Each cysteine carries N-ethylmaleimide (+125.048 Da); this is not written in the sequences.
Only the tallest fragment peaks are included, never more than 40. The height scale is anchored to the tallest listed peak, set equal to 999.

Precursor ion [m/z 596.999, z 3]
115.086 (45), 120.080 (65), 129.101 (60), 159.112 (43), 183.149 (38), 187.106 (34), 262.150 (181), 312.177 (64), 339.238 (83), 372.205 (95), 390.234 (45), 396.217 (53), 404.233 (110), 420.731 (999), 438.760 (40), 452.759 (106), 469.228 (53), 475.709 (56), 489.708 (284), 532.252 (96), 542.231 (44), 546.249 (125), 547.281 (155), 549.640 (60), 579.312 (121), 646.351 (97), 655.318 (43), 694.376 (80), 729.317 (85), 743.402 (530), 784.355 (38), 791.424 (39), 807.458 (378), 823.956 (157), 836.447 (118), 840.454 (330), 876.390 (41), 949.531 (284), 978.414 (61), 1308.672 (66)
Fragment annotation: 262.150: y2; 547.281: y5; 646.351: y6; 743.402: y7; 372.205: y7++; 840.454: y8; 420.731: y8++; 1308.672: y12; 823.956: y15++; 549.640: y15+++; 836.447: b8; 949.531: b9; 115.086: a2; 339.238: int PLK; 469.228: int PEEL; 579.312: int PPVGID; 694.376: int PLKPEE
Leading candidate: AAPLKPEELPPVGIDSR [0.99]
Elemental formula: C80H133N21O25 | Calculated mass: 1787.9781 Da | Backbone bonds with an ion: 8 of 16 | Observed mass: 1787.975 Da | Order taken from the database: P3-K5, P6-E8, G13-D15, S16-R17
Probably mixed in: HGYIEEFEEIDDHR, charge 3, m/z 596.93; its peaks: 312.177: y2; 542.231: y4; 729.317: b6; 784.355: y6; 876.390: b7

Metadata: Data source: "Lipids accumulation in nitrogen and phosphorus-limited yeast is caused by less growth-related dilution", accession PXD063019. The study covers Yarrowia lipolytica and Rhodotorula toruloides. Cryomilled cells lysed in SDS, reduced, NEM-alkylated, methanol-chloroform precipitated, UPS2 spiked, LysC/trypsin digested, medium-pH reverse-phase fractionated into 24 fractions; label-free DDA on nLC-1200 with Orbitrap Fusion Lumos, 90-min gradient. The proteins were cleaved with trypsin. Fragmentation used: HCD.